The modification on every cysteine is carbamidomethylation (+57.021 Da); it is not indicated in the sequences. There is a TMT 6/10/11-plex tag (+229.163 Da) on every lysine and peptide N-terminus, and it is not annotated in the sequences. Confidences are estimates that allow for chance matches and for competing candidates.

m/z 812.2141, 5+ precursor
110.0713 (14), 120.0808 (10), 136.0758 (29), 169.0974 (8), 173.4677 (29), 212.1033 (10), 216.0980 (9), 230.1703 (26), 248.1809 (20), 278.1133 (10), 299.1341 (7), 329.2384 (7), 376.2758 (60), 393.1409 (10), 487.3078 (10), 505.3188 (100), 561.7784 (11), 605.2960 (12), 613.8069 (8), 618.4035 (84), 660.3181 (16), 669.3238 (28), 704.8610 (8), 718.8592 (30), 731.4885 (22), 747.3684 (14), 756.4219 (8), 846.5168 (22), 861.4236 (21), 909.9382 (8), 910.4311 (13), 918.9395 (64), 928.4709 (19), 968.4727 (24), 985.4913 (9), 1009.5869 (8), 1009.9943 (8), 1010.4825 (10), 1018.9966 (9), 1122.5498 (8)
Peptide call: VGQNQGN(deam)GHSQVGEVDVTNTGPNSGIGVNYDIIEK selected as M+1
How sure: favoured
Not ruled out: VGQNQGN(deam)GHSQVGEVDVTNTGPN(deam)SGIGVNYDIIEK (outside chance); VGQNQGN(deam)GHSQVGEVDVTNTGPNSGIGVN(deam)YDIIEK (outside chance)
Protein: NmrA-like domain-containing protein (CTHT_0062230, G0SE31)
Protein positions: 79-113
Taxon: Chaetomium thermophilum
Assignments for the leading candidate: 110.0713: immonium H, 136.0758: immonium Y, 212.1033: int(PN), 216.0980: int(SQ), 230.1703: whole tag, 278.1133: int(NY), 299.1341: int(PNS), 329.2384: b1, 376.2758: y1, 393.1409: int(NYD), 487.3078: y2-H2O, 505.3188: y2, 561.7784: b9^2, 605.2960: b10^2, 618.4035: y3, 660.3181: b11-H2O^2, 669.3238: b11^2, 718.8592: b12^2, 731.4885: y4, 747.3684: b13^2, 756.4219: b5, 846.5168: y5, 861.4236: b15^2, 909.9382: b16-H2O^2, 910.4311: b16-NH3^2, 918.9395: b16^2, 928.4709: b7, 968.4727: b17^2, 985.4913: b8, 1009.5869: y6, 1009.9943: b18-H2O^2, 1010.4825: b18-NH3^2, 1018.9966: b18^2, 1122.5498: b9

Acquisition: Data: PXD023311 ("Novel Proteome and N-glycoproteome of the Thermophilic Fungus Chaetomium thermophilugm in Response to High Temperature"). organism=Thermochaetoides thermophila. Recorded for this sample: strain: CGMCC 3.17990; material: mycelium; medium: CCM medium; time: 3 days growth; temperature: 30, 50 and 55 °C mixed in one TMT set; fraction: 4. Enzyme used for proteolysis: trypsin. Fragment spectra were generated by HCD and measured on Q Exactive Plus.